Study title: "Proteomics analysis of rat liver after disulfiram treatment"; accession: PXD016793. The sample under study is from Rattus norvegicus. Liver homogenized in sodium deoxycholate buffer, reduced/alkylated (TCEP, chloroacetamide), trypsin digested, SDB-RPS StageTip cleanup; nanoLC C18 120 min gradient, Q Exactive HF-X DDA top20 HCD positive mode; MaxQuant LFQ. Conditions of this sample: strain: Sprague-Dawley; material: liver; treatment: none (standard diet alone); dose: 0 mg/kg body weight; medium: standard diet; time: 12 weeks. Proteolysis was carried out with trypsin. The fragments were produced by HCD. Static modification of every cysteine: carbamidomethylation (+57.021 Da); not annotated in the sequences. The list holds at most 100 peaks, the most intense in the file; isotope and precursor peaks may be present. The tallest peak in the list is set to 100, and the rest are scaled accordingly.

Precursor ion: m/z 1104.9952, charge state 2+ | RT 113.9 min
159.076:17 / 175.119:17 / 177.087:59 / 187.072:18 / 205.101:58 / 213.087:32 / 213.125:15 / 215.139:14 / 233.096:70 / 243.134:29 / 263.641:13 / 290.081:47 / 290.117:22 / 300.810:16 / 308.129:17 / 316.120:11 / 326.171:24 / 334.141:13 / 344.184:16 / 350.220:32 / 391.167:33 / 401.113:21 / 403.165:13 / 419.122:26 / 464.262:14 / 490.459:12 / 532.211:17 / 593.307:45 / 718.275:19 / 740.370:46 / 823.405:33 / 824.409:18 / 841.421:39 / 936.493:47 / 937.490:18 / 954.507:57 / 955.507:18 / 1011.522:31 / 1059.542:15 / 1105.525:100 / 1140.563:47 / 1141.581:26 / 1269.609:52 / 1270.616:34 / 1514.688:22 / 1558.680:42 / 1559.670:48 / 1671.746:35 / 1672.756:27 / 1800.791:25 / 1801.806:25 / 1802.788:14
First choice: VIHNEFTLGEECELETMTG 99%
Monoisotopic mass: 2207.9715 Da
Precursor error: +2.0 ppm
Bond coverage: 14 of 18
Protein: Fatty acid-binding protein, liver (Fabp1, P02692)
Species: Rattus norvegicus
Precursor neutral mass: 2207.976 Da
Residues whose order the peaks leave open: V1-H3, C12-E13, T18-G19
Annotation: y2-H2O (159.076); y2 (177.087); int GE (187.072); int TM-CO (205.101); int TL (215.139); int TM (233.096); int EL (243.134); int EC (290.081); y3-H2O (290.117); y3 (308.129); int LET-H2O (326.171); int TMT (334.141); int LET (344.184); b3 (350.220); y4-H2O (391.167); int EEC-H2O (401.113); int CEL (403.165); int EEC (419.122); b4 (464.262); int ECEL (532.211); b5 (593.307); b6 (740.370); b7-H2O (823.405); b7-H2O iso1 (824.409); b7 (841.421); b8-H2O (936.493); b8-H2O iso1 (937.490); b8 (954.507); b8 iso1 (955.507); b9 (1011.522); b10 (1140.563); b11 (1269.609); b11 iso1 (1270.616); b13 (1558.680); b14 (1671.746); b14 iso1 (1672.756); b15 (1800.791); b15 iso1 (1801.806)